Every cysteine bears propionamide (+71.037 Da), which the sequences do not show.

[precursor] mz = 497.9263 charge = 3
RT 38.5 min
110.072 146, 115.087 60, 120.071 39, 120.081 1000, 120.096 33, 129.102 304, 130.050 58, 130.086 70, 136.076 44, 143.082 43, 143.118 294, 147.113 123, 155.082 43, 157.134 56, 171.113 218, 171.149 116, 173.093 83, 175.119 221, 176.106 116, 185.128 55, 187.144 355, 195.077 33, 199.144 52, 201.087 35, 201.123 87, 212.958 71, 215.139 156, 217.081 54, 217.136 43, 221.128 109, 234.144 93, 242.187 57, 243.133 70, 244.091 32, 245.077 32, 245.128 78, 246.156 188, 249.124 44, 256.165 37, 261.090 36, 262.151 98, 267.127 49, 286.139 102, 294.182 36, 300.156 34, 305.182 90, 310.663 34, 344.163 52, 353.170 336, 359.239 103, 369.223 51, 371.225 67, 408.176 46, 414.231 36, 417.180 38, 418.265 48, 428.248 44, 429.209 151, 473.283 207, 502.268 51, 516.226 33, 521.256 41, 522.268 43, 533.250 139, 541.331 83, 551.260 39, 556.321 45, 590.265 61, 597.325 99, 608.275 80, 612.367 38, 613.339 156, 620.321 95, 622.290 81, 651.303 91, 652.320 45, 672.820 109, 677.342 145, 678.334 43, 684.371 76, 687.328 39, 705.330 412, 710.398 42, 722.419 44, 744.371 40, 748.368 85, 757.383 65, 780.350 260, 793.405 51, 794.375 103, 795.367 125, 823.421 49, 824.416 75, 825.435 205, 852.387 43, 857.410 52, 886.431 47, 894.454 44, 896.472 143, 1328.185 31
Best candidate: LKEMIEAGM[Oxidation]NIAR
ID confidence: high
Theoretical neutral mass: 1490.7585 Da
Mass error: -1.0 ppm
Explained intensity: 15%
Protein: Pyruvate kinase (PKLR, A0AAA9SCU3)
Species: Bos taurus
Precursor neutral mass: 1490.757 Da
What each peak is:
y1	175.12
b2	242.19
y2	246.16
y5^2+	310.66
y3	359.24
b3	371.23
y4	473.28
b4	502.27
y5-CH4SO	556.32
y6-CH4SO	613.34
y5	620.32
y6	677.34
y7	748.37
Further peaks fit a co-eluting peptide: FTDELEHVESASK (3+, m/z 497.90): y1 147.11, y2 234.14, b2 249.12, y3 305.18, y5 521.26, y7 757.38, y8 886.43

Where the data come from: The sample was sourced from Bos taurus. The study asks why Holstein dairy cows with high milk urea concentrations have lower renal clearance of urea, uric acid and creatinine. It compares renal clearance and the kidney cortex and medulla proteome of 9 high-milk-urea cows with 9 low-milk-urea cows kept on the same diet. Conditions of this sample: strain: German Holstein; material: kidney cortex and medulla; medium: total mixed ration, 15% crude protein. Cleaved with trypsin. Data acquired on Q Exactive HF.